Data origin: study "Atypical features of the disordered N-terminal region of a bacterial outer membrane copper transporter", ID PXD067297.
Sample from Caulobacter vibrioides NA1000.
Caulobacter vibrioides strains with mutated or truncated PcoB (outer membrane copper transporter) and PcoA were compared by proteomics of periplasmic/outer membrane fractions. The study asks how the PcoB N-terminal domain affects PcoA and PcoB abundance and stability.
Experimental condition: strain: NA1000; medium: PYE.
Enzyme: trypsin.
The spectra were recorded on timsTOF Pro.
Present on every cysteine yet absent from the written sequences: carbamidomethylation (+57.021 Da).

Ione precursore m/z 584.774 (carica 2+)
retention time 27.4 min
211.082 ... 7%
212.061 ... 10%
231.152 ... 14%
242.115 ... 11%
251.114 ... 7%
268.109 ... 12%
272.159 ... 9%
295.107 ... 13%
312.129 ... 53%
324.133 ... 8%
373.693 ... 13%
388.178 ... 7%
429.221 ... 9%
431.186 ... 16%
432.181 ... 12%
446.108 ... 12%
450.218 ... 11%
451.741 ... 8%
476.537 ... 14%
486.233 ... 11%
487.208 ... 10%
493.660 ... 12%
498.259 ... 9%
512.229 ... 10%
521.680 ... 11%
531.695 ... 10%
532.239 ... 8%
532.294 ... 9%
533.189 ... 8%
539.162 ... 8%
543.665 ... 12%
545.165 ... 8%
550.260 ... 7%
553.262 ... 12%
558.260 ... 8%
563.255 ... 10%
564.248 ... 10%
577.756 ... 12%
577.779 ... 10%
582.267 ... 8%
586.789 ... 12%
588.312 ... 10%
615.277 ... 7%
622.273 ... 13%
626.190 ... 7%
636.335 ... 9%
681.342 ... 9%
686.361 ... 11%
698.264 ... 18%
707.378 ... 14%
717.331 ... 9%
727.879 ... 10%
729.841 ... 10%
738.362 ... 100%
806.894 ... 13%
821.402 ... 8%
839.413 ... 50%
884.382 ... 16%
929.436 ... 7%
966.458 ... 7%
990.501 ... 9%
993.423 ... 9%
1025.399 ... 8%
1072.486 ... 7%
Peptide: NGLYVNM[Oxidation]EGR
Confidence: tentative
Assigned peaks: b(4)-NH3 (431.186); y(5)-CH4SO (558.260); y(5) (622.273); y(7) (884.382); y(9)-CH4SO (990.501)